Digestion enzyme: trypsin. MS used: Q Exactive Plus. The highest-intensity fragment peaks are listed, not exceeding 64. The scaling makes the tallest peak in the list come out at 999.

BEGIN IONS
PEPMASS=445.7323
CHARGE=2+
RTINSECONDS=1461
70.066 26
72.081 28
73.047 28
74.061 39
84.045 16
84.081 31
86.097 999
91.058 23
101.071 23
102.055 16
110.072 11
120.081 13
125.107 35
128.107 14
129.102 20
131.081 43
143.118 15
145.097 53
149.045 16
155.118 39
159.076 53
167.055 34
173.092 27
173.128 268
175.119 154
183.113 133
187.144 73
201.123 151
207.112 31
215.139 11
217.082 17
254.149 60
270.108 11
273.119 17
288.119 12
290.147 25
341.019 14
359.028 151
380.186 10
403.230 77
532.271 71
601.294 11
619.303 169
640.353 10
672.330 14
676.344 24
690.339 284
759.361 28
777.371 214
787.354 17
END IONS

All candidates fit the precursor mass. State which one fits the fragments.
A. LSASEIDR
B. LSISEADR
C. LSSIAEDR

A, which is LSASEIDR.

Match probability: 0.99
What each peak is: 84.045 [E-H2O immonium], 86.097 [L/I immonium], 102.055 [E immonium], 131.081 [int(SA-CO)], 159.076 [int(SA)], 173.128 [a2], 175.119 [y1], 183.113 [b2-H2O], 201.123 [b2], 217.082 [int(SE)], 254.149 [b3-H2O], 270.108 [int(ASE-H2O)], 273.119 [y2-NH3], 288.119 [int(ASE)], 290.147 [y2], 380.186 [y7-H2O^2+], 403.230 [y3], 532.271 [y4], 601.294 [y5-H2O], 619.303 [y5], 672.330 [y6-H2O], 690.339 [y6], 759.361 [y7-H2O], 777.371 [y7]